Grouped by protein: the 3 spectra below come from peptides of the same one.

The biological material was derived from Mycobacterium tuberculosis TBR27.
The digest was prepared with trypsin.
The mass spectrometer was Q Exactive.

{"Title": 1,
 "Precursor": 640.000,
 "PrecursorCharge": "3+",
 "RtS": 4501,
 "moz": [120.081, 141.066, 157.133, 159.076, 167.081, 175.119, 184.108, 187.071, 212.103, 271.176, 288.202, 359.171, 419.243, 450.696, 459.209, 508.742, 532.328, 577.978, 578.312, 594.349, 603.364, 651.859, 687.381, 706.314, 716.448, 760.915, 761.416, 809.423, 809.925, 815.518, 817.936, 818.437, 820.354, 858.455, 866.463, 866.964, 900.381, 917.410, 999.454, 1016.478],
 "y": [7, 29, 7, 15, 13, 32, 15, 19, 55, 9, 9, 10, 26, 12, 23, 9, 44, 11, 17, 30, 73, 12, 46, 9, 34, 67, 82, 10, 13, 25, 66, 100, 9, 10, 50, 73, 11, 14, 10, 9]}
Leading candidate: ADPNFADRTDVLALMLR
Match probability: 99%
Assignments:
120.08,F immonium
159.08,a2
175.12,y1
184.11,int PN-CO
187.07,b2
212.10,int PN
271.18,y2-NH3
288.20,y2
359.17,int PNF
419.24,y3
532.33,y4
577.98,y15+++
578.31,y15+++ iso1
594.35,y10++
603.36,y5
651.86,y11++
687.38,y12++
716.45,y6
760.92,y13++
761.42,y13++ iso1
809.42,y14-NH3++
809.93,y14-NH3++ iso1
815.52,y7
817.94,y14++
818.44,y14++ iso1
866.46,y15++
866.96,y15++ iso1

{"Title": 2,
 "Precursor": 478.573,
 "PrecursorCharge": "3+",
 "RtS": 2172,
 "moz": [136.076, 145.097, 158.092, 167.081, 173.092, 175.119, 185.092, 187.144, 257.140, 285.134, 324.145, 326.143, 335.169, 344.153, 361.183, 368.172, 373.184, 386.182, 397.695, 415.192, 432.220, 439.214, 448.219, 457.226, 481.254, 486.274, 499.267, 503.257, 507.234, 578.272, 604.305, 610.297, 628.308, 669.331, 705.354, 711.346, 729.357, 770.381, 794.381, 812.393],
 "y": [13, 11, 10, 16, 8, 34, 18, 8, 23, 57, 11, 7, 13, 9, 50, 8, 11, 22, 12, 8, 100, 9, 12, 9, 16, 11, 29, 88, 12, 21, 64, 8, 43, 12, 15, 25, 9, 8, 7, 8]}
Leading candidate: HFTLETTTAAGER
Match probability: 99%
Assignments:
145.10,int TA-CO
158.09,y1-NH3
173.09,int TA
175.12,y1
257.14,a2
285.13,b2
344.15,y3-NH3
361.18,y3
368.17,b3-H2O
386.18,b3
415.19,y4-NH3
432.22,y4
457.23,b8-H2O++
481.25,b4-H2O
499.27,b4
503.26,y5
604.31,y6
610.30,b5-H2O
628.31,b5
705.35,y7
711.35,b6-H2O
729.36,b6
812.39,b7-H2O

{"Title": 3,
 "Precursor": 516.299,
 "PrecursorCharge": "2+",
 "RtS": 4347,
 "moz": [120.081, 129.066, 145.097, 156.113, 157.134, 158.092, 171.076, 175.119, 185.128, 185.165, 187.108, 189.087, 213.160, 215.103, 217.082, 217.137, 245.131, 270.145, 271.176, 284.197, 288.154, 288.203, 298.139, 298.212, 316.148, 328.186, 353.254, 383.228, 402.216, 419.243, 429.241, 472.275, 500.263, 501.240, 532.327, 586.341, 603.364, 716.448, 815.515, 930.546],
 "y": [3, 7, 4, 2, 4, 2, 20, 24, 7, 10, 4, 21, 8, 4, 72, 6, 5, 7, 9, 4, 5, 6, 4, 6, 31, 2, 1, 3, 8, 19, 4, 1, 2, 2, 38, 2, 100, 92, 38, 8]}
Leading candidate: TDVLALMLR
Match probability: 99%
Assignments:
157.13,int LA-CO
158.09,y1-NH3
175.12,y1
185.13,int LA
185.17,int VL-CO
187.11,int DV-CO
189.09,a2
213.16,int VL
215.10,int DV
217.08,b2
217.14,int LM-CO
245.13,int LM
271.18,y2-NH3
284.20,int VLA
288.15,a3
288.20,y2
298.14,b3-H2O
298.21,int LAL
316.15,b3
328.19,int DVL
402.22,y3-NH3
419.24,y3
532.33,y4
586.34,y5-NH3
603.36,y5
716.45,y6
815.52,y7
930.55,y8

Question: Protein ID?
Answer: Putative cytochrome P450 138 (cyp138, P9WPM3).

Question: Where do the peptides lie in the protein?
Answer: ADPNFADRTDVLALMLR (226-242), TDVLALMLR (234-242), HFTLETTTAAGER (408-420).

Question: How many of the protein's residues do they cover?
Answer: Sequence coverage is 7% (30 of 441 residues).